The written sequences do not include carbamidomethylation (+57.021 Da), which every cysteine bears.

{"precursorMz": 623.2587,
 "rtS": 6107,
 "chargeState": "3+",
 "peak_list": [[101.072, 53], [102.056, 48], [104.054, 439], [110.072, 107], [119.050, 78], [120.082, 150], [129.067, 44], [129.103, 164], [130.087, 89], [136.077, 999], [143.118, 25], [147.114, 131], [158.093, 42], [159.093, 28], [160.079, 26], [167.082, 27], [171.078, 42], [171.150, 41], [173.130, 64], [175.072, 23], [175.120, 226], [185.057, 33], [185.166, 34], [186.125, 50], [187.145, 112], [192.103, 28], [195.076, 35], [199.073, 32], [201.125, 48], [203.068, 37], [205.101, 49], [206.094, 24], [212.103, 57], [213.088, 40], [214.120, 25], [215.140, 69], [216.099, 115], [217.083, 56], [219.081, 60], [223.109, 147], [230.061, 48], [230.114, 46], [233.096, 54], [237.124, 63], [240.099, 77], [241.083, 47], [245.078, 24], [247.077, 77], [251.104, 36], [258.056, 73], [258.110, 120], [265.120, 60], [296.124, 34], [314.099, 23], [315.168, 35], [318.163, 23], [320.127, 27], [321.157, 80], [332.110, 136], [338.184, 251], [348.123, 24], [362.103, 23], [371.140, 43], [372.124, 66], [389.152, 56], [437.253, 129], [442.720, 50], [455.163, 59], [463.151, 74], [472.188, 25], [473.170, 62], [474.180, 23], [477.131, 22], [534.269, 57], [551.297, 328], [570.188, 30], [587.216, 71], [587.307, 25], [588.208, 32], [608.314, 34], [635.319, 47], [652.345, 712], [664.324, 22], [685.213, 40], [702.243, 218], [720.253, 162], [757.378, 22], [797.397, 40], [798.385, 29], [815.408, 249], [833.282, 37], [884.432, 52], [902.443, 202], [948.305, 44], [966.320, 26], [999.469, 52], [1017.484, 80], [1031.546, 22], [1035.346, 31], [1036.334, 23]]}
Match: QEMTDDMDSYTNVYR, probability 0.99
Elemental formula: C76H114N20O31S2
Theoretical neutral mass: 1866.7400 Da
Explained intensity: 75%
Stretches of unproven order: Q1-E2, T4-D6, M7-D8
Explained peaks: 101.072 (a_1), 102.056 (imm E), 104.054 (imm M), 136.077 (imm Y), 158.093 (y_1-NH3), 175.072 (internal DS-CO), 175.120 (y_1), 185.057 (internal DS-H2O), 186.125 (internal NV-CO), 199.073 (internal TD-H2O), 203.068 (internal DS), 205.101 (internal MT-CO), 214.120 (internal NV), 216.099 (internal TN), 217.083 (internal TD), 219.081 (internal DM-CO), 223.109 (internal SY-CO), 230.114 (a_2), 233.096 (internal MT), 237.124 (internal YT-CO), 240.099 (b_2-H2O), 241.083 (b_2-NH3), 247.077 (internal DM), 251.104 (internal SY), 258.110 (b_2), 265.120 (internal YT), 314.099 (internal TDD-H2O), 315.168 (internal TNV), 318.163 (y_5-NH3 2+), 321.157 (y_2-NH3), 332.110 (internal TDD), 338.184 (y_2), 348.123 (internal MTD), 362.103 (internal DDM), 371.140 (b_3-H2O), 372.124 (b_3-NH3), 389.152 (b_3), 437.253 (y_3), 442.720 (y_7-H2O 2+), 463.151 (internal MTDD), 472.188 (b_4-H2O), 473.170 (b_4-NH3), 477.131 (internal DDMD), 534.269 (y_4-NH3), 551.297 (y_4), 587.216 (b_5-H2O), 635.319 (y_5-NH3), 652.345 (y_5), 702.243 (b_6-H2O), 720.253 (b_6), 797.397 (y_6-H2O), 798.385 (y_6-NH3), 815.408 (y_6), 833.282 (b_7-H2O), 884.432 (y_7-H2O), 902.443 (y_7), 948.305 (b_8-H2O), 966.320 (b_8), 1035.346 (b_9-H2O), 1036.334 (b_9-NH3)

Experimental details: The sample derives from Homo sapiens. Recorded for this sample: method: Q Exactive, LC-MS/MS. Peptides were produced with trypsin as the protease. The data were collected using HCD fragmentation.